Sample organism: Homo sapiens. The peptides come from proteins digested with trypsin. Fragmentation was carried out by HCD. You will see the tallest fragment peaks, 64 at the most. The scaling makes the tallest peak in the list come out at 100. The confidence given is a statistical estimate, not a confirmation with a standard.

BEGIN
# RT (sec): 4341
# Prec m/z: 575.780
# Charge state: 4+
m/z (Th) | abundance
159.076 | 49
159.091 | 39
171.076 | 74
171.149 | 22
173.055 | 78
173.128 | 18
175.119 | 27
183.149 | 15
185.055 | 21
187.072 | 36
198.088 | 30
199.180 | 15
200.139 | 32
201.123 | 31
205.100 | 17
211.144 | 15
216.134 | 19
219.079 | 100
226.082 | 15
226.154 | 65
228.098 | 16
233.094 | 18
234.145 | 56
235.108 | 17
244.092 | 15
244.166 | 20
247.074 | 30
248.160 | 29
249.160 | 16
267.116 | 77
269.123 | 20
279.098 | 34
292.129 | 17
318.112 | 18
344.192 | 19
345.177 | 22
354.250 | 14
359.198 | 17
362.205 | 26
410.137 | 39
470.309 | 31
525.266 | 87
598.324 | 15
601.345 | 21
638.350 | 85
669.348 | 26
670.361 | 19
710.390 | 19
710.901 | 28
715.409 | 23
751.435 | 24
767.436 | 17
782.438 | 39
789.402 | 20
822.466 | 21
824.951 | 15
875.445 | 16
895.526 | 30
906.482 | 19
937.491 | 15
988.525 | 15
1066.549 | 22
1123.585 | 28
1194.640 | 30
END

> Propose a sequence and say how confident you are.
GDADMYDLPKKEDALLYQSK (prob. 90%)

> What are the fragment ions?
173.06 b2 | 216.13 y2-H2O | 226.08 b3-H2O | 234.15 y2 | 244.09 b3 | 318.11 ADM internal | 344.19 y3-H2O | 345.18 y3-NH3 | 354.25 PKK internal | 362.21 y3 | 410.14 DMY internal | 525.27 y4 | 638.35 y5 | 710.39 y12++ | 751.44 y6 | 822.47 y7 | 937.49 y8 | 1066.55 y9 | 1194.64 y10

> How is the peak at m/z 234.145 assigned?
Assignment for m/z 234.145: y2, i.e. the last 2 residues (SK), charge 1+.

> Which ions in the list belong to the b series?
b2 and b3.

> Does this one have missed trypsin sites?
2, after K10 and K11.

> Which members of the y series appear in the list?
y2, y3, y4, y5, y6, y7, y8, y9, y10 and y12.